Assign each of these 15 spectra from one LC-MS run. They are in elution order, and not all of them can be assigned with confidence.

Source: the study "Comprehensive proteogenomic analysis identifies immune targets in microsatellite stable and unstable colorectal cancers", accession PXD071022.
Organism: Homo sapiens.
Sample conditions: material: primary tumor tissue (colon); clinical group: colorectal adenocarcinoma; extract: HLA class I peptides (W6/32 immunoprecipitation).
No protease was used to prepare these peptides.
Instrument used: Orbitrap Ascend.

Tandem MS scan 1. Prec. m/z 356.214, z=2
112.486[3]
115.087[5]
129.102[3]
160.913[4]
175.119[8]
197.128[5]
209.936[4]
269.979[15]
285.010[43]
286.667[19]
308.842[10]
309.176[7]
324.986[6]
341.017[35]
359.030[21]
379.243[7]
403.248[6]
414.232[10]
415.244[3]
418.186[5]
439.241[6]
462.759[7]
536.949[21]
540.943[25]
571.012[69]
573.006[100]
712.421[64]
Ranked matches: not identified

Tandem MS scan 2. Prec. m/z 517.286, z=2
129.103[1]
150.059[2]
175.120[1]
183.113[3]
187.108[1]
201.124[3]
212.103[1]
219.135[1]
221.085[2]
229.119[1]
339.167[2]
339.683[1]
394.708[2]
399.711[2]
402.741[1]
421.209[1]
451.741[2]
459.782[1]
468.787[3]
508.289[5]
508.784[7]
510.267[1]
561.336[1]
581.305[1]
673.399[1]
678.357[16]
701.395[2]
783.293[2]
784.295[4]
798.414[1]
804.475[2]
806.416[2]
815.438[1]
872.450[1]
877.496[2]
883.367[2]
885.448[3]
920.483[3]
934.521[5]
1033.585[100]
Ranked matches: no peptide assigned

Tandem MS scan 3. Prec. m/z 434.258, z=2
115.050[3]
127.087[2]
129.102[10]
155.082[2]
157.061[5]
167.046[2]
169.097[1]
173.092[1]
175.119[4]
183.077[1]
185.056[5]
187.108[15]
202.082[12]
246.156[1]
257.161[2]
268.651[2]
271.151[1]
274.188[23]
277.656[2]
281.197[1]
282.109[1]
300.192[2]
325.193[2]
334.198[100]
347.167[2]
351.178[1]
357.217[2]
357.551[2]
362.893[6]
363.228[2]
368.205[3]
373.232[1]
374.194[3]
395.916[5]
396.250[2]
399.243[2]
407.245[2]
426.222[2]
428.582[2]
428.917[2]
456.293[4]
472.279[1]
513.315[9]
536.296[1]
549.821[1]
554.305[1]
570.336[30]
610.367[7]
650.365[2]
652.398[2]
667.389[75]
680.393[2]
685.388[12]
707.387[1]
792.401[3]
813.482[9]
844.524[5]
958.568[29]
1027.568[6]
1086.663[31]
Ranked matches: not identified

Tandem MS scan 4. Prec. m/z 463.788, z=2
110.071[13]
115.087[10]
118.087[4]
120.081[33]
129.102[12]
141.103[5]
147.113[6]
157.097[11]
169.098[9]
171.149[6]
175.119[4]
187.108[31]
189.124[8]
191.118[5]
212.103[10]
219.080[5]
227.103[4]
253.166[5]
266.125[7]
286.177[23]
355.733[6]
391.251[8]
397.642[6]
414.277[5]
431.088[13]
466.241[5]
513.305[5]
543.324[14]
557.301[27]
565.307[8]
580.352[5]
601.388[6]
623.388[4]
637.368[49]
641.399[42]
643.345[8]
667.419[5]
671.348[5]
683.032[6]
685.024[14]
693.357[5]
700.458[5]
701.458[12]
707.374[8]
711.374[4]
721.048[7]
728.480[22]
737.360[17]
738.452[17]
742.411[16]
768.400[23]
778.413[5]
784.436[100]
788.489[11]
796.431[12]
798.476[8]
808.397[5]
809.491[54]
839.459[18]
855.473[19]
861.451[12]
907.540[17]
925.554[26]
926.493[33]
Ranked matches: {"KPKSSLPAV": "very weak, 35%", "LTAKLNPGL": "very weak, 15%"}
Another sequence also explains some of the peaks.
Ion assignments, taking the likeliest candidate: y1 at 118.087, y2 at 189.124, y3 at 286.177, y8 at 798.476, b6 at 641.399, b7 at 738.452, b8 at 809.491, b6-H2O at 623.388

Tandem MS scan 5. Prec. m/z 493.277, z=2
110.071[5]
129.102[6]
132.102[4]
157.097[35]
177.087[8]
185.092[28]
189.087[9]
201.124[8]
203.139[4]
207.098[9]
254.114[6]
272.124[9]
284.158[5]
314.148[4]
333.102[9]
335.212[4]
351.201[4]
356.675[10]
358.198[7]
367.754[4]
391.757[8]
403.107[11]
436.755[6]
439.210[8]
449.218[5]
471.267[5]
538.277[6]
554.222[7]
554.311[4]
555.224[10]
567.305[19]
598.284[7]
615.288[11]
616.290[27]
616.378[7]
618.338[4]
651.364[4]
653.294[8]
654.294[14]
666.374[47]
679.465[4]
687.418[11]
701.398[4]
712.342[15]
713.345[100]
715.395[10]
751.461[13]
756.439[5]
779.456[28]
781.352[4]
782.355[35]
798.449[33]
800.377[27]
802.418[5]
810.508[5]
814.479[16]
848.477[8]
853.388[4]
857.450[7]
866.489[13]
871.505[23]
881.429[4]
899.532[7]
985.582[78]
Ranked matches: {"KPFGHVIST": "moderate, 80%"}
Ion assignments: y2 at 207.098, y8 at 857.450, b5 at 567.305, b5(2+) at 284.158, b6 at 666.374, b7 at 779.456, b8 at 866.489, y2-H2O at 189.087, b8-H2O at 848.477, a7 at 751.461, Imm-H at 110.071

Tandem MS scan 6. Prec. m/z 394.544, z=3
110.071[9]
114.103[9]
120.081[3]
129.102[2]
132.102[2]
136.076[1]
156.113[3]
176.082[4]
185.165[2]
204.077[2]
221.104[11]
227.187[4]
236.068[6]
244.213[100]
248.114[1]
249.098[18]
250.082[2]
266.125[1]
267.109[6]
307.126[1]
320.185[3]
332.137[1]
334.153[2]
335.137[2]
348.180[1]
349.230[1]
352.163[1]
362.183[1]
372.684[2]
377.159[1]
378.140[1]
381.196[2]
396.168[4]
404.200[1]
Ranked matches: not identified

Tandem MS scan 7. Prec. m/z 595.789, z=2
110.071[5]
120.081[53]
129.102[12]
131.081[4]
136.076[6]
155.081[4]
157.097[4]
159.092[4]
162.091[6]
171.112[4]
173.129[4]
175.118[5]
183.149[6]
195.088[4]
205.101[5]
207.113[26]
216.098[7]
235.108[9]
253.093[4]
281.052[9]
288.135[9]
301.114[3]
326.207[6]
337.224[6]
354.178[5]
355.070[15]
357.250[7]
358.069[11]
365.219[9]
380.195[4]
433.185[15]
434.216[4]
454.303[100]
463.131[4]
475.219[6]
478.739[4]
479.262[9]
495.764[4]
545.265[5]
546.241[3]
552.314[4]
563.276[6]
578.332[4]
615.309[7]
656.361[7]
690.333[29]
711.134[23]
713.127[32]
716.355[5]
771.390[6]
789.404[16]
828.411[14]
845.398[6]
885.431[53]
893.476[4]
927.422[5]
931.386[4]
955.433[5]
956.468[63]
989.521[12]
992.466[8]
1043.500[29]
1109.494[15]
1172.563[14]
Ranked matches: {"FSAGGDSDPPLK": "very strong, 99%"}
Matched intensity: 53%
Order not shown by the fragments: S7-D8, L11-K12
Ion assignments: y3 at 357.250, y4 at 454.303, y6 at 656.361, y7 at 771.390, y8 at 828.411, y9 at 885.431, y10 at 956.468, y10(2+) at 478.739, y11 at 1043.500, b2 at 235.108, b10 at 931.386, y1-H2O at 129.102, y9-H2O(2+) at 434.216, b3-H2O at 288.135, a2 at 207.113, internal SAG at 216.098, internal AGGD at 301.114, Imm-F at 120.081

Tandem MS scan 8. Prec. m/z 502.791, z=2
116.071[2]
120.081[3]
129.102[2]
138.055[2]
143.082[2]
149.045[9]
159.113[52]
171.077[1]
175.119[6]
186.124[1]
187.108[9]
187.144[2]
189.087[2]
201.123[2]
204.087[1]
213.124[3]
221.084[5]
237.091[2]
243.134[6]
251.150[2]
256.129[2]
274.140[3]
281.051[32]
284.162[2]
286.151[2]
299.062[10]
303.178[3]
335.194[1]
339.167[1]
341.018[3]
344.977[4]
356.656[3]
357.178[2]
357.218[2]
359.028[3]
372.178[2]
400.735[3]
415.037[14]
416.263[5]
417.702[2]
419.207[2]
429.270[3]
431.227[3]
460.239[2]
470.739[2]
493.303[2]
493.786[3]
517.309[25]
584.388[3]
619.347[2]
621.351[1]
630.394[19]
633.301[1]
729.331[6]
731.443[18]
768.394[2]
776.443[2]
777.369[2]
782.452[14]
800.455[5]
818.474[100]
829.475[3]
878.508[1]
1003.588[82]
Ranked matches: {"SVSTLTIQR": "very strong, 99%"}
Matched intensity: 50%
Order not shown by the fragments: S1-V2
Ion assignments: y1 at 175.119, y2 at 303.178, y3 at 416.263, y4 at 517.309, y5 at 630.394, y6 at 731.443, y7 at 818.474, b2 at 187.108, b3 at 274.140, y2-NH3 at 286.151, y6-H2O(2+) at 357.218, y7-H2O(2+) at 400.735, b3-H2O at 256.129, b4-H2O at 357.178, a2 at 159.113, prec-H2O(2+) at 493.786, internal ST-H2O at 171.077, internal ST at 189.087, internal TLTI at 429.270

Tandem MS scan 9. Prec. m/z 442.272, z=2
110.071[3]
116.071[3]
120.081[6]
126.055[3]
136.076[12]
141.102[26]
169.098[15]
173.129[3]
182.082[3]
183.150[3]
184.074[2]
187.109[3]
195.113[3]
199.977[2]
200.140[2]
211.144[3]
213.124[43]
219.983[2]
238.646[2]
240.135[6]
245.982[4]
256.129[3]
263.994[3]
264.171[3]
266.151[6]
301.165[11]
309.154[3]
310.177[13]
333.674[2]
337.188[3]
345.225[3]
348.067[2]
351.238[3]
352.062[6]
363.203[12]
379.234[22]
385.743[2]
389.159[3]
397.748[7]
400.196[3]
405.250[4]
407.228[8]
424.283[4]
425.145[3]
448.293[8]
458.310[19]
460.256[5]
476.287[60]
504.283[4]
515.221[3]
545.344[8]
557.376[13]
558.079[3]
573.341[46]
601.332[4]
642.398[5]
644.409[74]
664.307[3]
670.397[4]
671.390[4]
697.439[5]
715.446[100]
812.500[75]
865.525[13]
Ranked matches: {"APASVLRAV": "very strong, 98%"}
Matched intensity: 48%
Order not shown by the fragments: R7-V9
Ion assignments: y3 at 345.225, y4 at 458.310, y5 at 557.376, y6 at 644.409, y7 at 715.446, y8 at 812.500, b2 at 169.098, b3 at 240.135, y7-H2O at 697.439, y8-H2O(2+) at 397.748, b4-H2O at 309.154, a2 at 141.102, internal SV at 187.109, internal PAS at 256.129

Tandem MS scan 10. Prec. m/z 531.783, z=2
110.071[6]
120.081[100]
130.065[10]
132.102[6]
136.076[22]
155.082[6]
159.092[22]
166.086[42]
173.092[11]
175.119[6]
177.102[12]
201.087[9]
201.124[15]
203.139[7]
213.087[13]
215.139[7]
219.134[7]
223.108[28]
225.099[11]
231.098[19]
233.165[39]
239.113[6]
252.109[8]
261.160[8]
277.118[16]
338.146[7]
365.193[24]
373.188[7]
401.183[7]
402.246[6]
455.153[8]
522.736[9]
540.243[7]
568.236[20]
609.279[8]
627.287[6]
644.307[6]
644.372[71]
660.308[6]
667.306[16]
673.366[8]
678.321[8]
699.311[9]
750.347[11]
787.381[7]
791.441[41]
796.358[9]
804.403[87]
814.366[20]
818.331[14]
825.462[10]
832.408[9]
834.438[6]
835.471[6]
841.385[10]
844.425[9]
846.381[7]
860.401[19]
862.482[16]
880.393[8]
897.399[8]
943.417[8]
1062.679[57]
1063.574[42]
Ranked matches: {"EAAFIENLR": "strong, 85%"}
Matched intensity: 25%
Order not shown by the fragments: E1-A2, I5-E6, N7-L8
Ion assignments: y1 at 175.119, y3 at 402.246, y5 at 644.372, y6 at 791.441, y7 at 862.482, b2 at 201.087, b4-H2O at 401.183, a2 at 173.092, Imm-F at 120.081
Looks chimeric with: SHDDIVTEF/2 at m/z 531.74, with y1 at 166.086, b2 at 225.099, b4 at 455.153, b5 at 568.236, b6 at 667.306, b8 at 897.399

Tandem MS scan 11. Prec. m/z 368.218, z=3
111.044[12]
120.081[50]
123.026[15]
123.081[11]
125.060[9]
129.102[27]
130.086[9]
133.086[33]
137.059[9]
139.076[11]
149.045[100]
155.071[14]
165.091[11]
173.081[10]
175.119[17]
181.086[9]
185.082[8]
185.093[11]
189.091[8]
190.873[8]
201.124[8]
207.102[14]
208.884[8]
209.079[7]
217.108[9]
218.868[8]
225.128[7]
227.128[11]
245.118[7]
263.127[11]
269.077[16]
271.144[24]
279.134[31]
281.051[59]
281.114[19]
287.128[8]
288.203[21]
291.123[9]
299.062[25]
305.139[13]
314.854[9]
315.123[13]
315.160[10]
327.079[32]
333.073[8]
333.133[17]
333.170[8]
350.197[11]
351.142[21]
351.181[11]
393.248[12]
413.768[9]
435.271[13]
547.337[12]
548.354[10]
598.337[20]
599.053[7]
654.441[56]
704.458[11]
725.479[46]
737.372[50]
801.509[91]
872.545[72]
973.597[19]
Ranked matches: {"ETAPRLLRF": "strong, 90%"}
Matched intensity: 21%
Order not shown by the fragments: L7-F9
Ion assignments: y3 at 435.271, y4 at 548.354, y5 at 704.458, y6 at 801.509, y7 at 872.545, y8 at 973.597, Imm-F at 120.081

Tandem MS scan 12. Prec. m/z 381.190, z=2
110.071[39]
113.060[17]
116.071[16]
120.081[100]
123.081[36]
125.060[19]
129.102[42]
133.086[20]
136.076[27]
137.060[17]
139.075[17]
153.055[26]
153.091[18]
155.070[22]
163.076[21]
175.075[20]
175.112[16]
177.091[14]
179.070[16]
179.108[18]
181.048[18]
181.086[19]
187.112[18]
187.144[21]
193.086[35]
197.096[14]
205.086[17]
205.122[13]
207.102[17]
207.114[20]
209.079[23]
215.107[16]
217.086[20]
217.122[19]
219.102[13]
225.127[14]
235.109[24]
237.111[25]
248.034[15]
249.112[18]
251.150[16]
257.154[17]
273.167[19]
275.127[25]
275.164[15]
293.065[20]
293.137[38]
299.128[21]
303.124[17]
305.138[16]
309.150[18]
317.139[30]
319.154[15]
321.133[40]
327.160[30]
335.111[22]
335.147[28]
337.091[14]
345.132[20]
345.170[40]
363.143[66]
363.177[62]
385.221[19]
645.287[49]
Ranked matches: no peptide assigned

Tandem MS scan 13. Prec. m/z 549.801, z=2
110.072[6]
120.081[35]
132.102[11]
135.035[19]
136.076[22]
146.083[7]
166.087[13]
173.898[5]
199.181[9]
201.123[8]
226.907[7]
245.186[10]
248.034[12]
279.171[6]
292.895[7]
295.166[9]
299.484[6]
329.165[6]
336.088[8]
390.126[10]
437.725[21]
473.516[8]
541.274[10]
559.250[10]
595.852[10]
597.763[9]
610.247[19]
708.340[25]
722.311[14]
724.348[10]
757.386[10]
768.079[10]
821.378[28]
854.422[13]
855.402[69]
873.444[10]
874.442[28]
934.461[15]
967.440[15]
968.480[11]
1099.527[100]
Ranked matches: none found

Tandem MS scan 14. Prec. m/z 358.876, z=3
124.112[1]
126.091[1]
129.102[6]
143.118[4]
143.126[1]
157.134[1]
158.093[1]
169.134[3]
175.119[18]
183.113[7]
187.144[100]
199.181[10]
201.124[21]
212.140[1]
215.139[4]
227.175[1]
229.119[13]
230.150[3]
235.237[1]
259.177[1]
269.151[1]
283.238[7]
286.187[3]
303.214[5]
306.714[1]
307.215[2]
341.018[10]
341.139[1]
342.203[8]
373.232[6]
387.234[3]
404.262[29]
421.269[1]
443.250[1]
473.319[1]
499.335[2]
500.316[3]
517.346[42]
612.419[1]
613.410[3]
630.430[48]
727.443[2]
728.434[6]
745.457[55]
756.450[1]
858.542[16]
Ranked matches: {"LISEDLTKR": "very strong, 99%"}
Matched intensity: 26%
Order not shown by the fragments: S3-E4
Ion assignments: y1 at 175.119, y2 at 303.214, y3 at 404.262, y4 at 517.346, y4(2+) at 259.177, b2 at 227.175, b4 at 443.250, y1-NH3 at 158.093, y2-NH3 at 286.187, y3-NH3 at 387.234, y4-H2O at 499.335, y4-NH3 at 500.316, a2 at 199.181

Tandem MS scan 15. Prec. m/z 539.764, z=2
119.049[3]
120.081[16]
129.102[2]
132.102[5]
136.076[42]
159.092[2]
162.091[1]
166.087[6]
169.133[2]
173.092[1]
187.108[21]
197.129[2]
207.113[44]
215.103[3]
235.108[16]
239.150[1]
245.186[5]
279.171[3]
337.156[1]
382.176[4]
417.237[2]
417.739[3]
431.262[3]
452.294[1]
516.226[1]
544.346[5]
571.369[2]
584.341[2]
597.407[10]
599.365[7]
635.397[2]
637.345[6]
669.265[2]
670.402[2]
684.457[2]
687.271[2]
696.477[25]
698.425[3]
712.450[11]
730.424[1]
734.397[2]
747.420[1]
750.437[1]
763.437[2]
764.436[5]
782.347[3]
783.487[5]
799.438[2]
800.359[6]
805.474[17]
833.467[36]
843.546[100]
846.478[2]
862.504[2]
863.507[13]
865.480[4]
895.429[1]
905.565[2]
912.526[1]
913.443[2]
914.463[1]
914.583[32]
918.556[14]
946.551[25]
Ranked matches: {"EHFGDTILF": "very weak, 35%"}
Ion assignments: y1 at 166.087, y2 at 279.171, b6 at 687.271, b7 at 800.359, b8 at 913.443, b6-H2O at 669.265, b7-H2O at 782.347, b8-H2O at 895.429, Imm-F at 120.081
Looks chimeric with: YAFVRPVIL/2 at m/z 539.33, with y1 at 132.102, b2 at 235.108, y2 at 245.186, b3 at 382.176, y5 at 597.407, b5 at 637.345, y6 at 696.477, b6 at 734.397, b7 at 833.467, y7 at 843.546, y8 at 914.583, b8 at 946.551